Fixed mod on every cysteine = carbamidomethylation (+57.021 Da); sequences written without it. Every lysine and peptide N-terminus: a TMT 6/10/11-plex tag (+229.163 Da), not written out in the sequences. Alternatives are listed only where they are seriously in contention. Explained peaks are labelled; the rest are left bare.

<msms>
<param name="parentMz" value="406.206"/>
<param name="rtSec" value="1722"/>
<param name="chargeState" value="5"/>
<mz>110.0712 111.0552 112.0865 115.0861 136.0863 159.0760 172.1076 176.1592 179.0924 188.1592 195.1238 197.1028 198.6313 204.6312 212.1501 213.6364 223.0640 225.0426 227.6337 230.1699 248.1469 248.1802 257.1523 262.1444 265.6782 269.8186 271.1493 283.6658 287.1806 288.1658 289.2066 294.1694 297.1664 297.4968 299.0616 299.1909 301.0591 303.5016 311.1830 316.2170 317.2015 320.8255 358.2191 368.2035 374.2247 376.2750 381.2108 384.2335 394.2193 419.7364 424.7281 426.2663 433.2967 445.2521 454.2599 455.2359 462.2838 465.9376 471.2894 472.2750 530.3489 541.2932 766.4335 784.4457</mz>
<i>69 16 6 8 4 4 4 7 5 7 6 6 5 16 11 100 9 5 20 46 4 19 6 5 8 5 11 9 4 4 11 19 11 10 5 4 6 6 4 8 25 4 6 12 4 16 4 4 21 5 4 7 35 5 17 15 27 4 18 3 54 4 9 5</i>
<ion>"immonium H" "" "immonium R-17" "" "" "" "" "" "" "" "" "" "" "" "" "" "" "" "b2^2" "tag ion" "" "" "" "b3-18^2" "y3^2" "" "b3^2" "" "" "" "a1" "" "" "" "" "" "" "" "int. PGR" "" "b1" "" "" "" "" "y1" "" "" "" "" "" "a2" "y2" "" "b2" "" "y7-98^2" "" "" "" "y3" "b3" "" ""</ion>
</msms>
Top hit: SHSAGRT[Phospho]PGRT[Phospho]PGK [leaning, 80%]; SHS[Phospho]AGRT[Phospho]PGRTPGK [doubtful, 15%]; SHS[Phospho]AGRTPGRT[Phospho]PGK [doubtful, 5%]
Localization is not certain.
Protein match: Cell division cycle protein 20 homolog (CDC20, Q12834)
Position in protein: 49-62
Taxon: Homo sapiens
Measured neutral mass: 2025.994 Da

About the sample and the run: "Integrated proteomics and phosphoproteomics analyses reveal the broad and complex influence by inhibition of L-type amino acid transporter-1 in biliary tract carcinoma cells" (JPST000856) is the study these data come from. The sample is from Homo sapiens. The sample: strain: KKU-100; material: biliary tract cancer cells; extract: IMAC phosphopeptide enrichment. Enzyme used for proteolysis: trypsin. The instrument in this experiment was Q Exactive.